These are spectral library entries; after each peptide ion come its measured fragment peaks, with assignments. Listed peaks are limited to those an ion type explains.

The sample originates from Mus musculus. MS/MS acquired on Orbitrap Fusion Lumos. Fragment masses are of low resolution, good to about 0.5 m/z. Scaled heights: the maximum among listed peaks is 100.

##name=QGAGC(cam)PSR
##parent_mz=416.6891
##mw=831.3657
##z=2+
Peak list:
158.09; 24.7 (a2 or y1-NH3) / 175.11; 100.0 (y1) / 240.10; 16.2 (b3-NH3) / 288.84; 59.8 (y5++)
324.39; 36.5 (y6++) / 519.33; 17.3 (y4) / 576.45; 86.7 (y5) / 577.35; 33.9 (y5 isotope)
Match probability: 95%